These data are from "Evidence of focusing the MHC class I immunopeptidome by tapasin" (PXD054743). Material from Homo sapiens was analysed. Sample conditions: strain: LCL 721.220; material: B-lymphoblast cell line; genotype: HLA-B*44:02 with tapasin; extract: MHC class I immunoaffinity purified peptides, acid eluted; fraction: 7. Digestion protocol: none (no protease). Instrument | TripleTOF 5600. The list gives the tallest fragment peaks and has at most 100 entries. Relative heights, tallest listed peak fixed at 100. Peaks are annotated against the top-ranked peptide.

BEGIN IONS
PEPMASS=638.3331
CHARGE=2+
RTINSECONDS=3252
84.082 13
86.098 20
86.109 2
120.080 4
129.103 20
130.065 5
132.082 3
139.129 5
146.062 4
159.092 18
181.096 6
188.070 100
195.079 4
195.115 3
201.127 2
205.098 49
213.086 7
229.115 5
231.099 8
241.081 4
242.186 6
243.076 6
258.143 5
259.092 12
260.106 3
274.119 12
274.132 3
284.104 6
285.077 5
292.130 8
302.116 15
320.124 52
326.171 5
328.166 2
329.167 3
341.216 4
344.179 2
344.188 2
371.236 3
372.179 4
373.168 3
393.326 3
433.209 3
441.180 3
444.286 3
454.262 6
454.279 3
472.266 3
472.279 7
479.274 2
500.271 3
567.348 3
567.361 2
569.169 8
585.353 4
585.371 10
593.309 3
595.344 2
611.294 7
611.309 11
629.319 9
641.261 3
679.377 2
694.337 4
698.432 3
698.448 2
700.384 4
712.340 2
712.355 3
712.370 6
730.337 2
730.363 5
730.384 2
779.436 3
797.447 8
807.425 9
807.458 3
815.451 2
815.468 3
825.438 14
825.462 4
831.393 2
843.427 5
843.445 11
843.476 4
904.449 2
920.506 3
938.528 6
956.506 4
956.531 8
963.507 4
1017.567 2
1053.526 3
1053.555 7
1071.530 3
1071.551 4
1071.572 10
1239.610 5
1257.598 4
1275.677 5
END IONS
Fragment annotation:
y(2) 320.124
y(1) 205.098
immonium L/I 86.098
immonium W 159.092
y(2)-H2O 302.116
b(7)-H2O 825.438
immonium K-NH3 84.082
b(2) 259.092
b(5)-H2O 611.309
b(7) 843.445
b(5) 629.319
b(8) 956.531
a(2) 231.099
b(9)-H2O 1053.555
a(4) 472.279
b(8)-H2O 938.528
b(6) 730.363
b(2)-H2O 241.081
b(9) 1071.551
b(3) 372.179
b(6)-H2O 712.355
y(3) 433.209
b(4) 500.271
a(7) 815.451
y(8) 1017.567
a(3) 344.179
What it could be:
  EEIKETLIDW (0.99)
Modifications: none
Formula: C58H90N12O20
Precursor error: +9.6 ppm
Matched intensity: 41%
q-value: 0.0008
Protein match: Gephyrin (GPHN, Q9NQX3)
Organism: Homo sapiens
Observed mass: 1274.652 Da
Order not shown by the fragments: none